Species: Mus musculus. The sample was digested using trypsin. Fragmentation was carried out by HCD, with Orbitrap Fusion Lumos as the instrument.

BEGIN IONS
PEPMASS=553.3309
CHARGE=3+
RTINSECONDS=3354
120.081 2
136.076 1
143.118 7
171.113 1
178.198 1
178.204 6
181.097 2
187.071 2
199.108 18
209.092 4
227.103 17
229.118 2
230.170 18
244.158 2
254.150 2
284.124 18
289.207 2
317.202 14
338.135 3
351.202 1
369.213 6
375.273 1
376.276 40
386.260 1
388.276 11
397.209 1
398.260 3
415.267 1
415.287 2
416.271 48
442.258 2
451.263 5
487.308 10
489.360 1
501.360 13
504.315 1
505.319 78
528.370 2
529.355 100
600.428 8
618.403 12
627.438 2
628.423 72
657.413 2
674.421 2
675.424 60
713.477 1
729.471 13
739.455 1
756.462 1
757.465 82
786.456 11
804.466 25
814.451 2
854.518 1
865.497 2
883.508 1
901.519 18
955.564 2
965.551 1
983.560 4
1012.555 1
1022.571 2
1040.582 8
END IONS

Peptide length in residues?
Its length is 11 residues.

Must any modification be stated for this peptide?
Affirmative: a TMT 6/10/11-plex tag on the N-terminus and a TMT 6/10/11-plex tag on K11.

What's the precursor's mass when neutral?
1656.971 Da, which is the difference m/z − 1.00728 multiplied by 3.

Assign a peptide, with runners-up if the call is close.
(+229.16)-SVIVEPEGIEK(+229.16) (almost certain, 99%)

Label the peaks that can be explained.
{"143.118": "int GI-CO", "171.113": "int GI", "187.071": "int EG", "199.108": "int EP-CO", "209.092": "int EP-H2O", "227.103": "int EP", "229.118": "int VE", "230.170": "intact tag", "244.158": "y2-H2O^2", "284.124": "int PEG", "289.207": "a1", "317.202": "b1", "376.276": "y1", "388.276": "a2", "397.209": "int PEGI", "398.260": "b2-H2O", "416.271": "b2", "442.258": "y6-H2O^2", "451.263": "y6^2", "487.308": "y2-H2O", "501.360": "a3", "505.319": "y2", "529.355": "b3", "600.428": "a4", "618.403": "y3", "628.423": "b4", "657.413": "y4-H2O", "675.424": "y4", "729.471": "a5", "739.455": "b5-H2O", "757.465": "b5", "786.456": "y5-H2O", "804.466": "y5", "854.518": "b6", "883.508": "y6-H2O", "901.519": "y6", "955.564": "a7", "965.551": "b7-H2O", "983.560": "b7", "1012.555": "y7-H2O", "1022.571": "b8-H2O", "1040.582": "b8"}

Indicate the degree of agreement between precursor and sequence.
The mass error is +0.3 ppm, as the calculated m/z is 553.3307.

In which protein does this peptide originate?
Pregnancy zone protein (Pzp, Q61838), residues 914 to 924.

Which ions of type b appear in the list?
b1, b2, b3, b4, b5, b6, b7 and b8.